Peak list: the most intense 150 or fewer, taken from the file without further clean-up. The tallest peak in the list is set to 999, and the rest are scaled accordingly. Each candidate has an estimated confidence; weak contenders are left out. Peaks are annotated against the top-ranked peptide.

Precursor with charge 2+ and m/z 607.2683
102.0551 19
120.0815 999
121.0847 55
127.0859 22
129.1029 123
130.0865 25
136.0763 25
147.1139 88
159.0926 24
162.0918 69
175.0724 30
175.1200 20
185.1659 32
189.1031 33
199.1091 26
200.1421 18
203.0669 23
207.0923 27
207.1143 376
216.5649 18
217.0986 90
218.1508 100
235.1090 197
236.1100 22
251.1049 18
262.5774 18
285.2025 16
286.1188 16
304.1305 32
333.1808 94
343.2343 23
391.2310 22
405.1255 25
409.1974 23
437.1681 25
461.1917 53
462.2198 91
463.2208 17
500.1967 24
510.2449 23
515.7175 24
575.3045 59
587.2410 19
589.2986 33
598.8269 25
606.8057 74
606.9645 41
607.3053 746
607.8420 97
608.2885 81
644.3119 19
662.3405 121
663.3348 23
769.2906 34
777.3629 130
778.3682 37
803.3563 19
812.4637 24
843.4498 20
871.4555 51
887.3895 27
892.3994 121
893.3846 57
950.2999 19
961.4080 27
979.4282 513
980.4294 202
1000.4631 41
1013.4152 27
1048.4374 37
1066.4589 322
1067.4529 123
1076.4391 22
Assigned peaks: 147.1139: y_1 +K, 218.1508: y_2 +A, 333.1808: y_3 +D, 462.2198: y_4 +E, 575.3045: y_5 +L, 662.3405: y_6 +S, 777.3629: y_7 +D, 892.3994: y_8 +D, 979.4282: y_9 +S, 1066.4589: y_10 +S, 235.1090: b_2 +FS, 437.1681: b_4 +SD, 129.1029: y_1-H2O, 130.0865: y_1-NH3, 200.1421: y_2-H2O, 961.4080: y_9-H2O, 1048.4374: y_10-H2O, 217.0986: b_2-H2O, 304.1305: b_3-H2O, 207.1143: a_2, 175.0724: int SS, 203.0669: int SD, 405.1255: int SSDD, 102.0551: E immonium, 120.0815: F immonium, 121.0847: F immonium isotope, 236.1100: b_2 isotope, 463.2208: y_4 isotope, 778.3682: y_7 isotope, 980.4294: y_9 isotope, 1067.4529: y_10 isotope
First choice: FSSDDSLEDAK
Estimated confidence: secure, 99%
Next best: n/a
Modifications: none | Elemental formula: C50H76N12O23 | Error: +6.1 ppm | Matched intensity: 67% | Backbone bonds with an ion: 10 of 10 | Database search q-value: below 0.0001 | Order not shown by the fragments: none

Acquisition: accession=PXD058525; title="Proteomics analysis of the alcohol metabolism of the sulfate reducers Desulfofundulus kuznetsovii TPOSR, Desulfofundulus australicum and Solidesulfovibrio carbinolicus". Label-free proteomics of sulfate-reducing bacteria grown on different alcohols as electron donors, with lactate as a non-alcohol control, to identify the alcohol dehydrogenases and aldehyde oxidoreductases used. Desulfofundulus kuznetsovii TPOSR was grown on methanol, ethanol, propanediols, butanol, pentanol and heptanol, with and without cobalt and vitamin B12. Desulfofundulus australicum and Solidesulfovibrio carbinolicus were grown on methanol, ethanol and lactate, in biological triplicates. Sample details: material: cells; genotype: wild type; treatment: electron donor: ethanol; dose: 20 mM; medium: sulfate basal medium with cobalt and vitamin B12; time: mid-exponential phase. Proteolytic enzyme: trypsin. Instrument and fragmentation method: Orbitrap Exploris 480, HCD.